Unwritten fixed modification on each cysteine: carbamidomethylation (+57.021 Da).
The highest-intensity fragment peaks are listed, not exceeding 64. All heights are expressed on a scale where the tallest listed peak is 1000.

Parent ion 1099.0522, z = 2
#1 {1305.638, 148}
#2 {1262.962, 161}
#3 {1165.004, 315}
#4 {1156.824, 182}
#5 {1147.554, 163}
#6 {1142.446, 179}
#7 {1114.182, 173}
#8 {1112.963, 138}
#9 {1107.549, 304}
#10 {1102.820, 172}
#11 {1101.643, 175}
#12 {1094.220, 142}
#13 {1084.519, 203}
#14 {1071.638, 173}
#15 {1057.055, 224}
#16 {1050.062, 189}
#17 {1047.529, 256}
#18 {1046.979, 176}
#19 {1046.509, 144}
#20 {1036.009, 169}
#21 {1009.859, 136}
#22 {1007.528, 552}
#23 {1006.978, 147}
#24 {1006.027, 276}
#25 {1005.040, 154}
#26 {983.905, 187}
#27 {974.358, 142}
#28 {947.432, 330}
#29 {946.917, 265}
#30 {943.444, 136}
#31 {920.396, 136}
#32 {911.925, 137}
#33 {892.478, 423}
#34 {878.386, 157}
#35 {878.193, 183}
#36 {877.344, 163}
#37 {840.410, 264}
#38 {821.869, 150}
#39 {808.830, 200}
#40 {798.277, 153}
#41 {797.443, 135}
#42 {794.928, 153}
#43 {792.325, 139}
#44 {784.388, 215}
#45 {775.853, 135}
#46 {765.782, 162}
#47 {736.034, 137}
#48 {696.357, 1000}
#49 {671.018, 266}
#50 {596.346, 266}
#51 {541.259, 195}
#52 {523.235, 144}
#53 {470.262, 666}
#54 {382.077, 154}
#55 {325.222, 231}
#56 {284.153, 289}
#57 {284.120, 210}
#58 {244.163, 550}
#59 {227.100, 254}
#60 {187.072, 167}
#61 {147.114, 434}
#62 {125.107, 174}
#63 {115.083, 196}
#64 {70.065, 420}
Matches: {"GEPVSADKYVTSAPVPEPEPK": "99%"}
Calculated monoisotopic mass: 2196.0950 Da; Intensity explained: 36%; Bonds covered: 12 of 20; Stretches of unproven order: G1-E2, V4-A6, D7-K8, S12-A13, P14-V15, P16-E17, P18-E19
Peak assignments:
70.065: imm. P
147.114: y1
187.072: b2
244.163: y2
284.120: b3
470.262: y4
541.259: b6
696.357: y6
784.388: b8
892.478: y8
947.432: b9
1006.027: y19^2
1046.509: b10
1147.554: b11
1305.638: b13

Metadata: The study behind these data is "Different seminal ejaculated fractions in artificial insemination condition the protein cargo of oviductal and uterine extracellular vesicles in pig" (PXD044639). The sample comes from Sus scrofa domesticus. Sows were inseminated with one of three cumulative boar ejaculate fractions (F1 sperm-rich fraction; F2 F1 plus intermediate fraction; F3 F2 plus post-sperm-rich fraction) or left non-inseminated as controls, with five sows per group. Six days later, extracellular vesicles were isolated from oviductal and uterine flushings and their protein cargo was profiled. These runs appear to be oviductal samples, with the four groups coded A–D. Oviductal flushing EVs isolated by serial ultracentrifugation; in-solution trypsin digestion with ProteaseMax, DTT/IAA; AdvanceBio Peptide Mapping C18 column, 0–40% acetonitrile gradient; Agilent 6550 Q-TOF, positive ESI, auto MS/MS. Conditions of this sample: strain: Large White x Landrace crossbred sows; time: day 6 after onset of estrus or insemination; method: Agilent 6550 Q-TOF, reversed-phase C18, positive ESI, auto MS/MS. Proteins were cut into peptides with trypsin. Fragmentation by CID.